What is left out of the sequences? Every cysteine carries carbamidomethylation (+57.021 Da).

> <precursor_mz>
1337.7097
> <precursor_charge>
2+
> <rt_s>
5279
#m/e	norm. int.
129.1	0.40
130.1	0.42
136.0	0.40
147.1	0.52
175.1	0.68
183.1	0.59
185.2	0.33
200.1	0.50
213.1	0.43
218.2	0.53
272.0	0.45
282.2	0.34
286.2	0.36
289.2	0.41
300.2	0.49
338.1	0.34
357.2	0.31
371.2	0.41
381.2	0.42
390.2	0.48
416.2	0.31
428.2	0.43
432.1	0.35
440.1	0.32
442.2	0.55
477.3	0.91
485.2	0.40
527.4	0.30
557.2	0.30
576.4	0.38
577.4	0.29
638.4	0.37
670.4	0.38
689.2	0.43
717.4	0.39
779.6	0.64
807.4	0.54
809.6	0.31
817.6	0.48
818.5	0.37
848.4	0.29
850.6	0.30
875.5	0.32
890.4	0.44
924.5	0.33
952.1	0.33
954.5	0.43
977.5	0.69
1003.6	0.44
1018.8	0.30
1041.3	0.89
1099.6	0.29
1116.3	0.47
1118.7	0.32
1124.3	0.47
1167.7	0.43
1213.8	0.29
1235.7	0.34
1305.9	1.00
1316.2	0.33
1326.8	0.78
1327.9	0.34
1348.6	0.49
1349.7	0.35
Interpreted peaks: y1 at 147.1; y2 at 218.2; y3 at 289.2; y4 at 390.2; y5 at 477.3; y6 at 576.4; y9 at 875.5; y11 at 1003.6; y14 at 1326.8; y17²⁺ at 817.6; b2 at 185.2; b3 at 300.2; b4 at 371.2; b7 at 670.4; b8 at 807.4; b9 at 954.5; b10 at 1041.3; b12 at 1235.7; b13 at 1348.6; y1-H2O at 129.1; y2-H2O at 200.1; b3-H2O at 282.2; a3 at 272.0; y12-NH3 or b22²⁺ at 1099.6; y14 iso1 at 1327.9; b13 iso1 at 1349.7
Best match: LADAVAEHM[Oxidation]SPPLPLIGAGELVSTAAK
Confidence: 99%
Not ruled out: none close
PTMs: oxidation on M9; Formula: C118H196N30O38S; Precursor mass error: +0.0 ppm; Cleavages seen: 17 of 26

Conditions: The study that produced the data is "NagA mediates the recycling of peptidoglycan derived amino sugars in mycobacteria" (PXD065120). The biological material was derived from Mycolicibacterium smegmatis. The sample: material: whole cells; medium: Middlebrook 7H9; time: mid-exponential phase (OD600 0.8); genotype: nagA deletion mutant. Enzymatic digestion was performed using trypsin. The data come from Orbitrap Fusion. Fragments were measured at unit resolution, so match them within 0.5 m/z.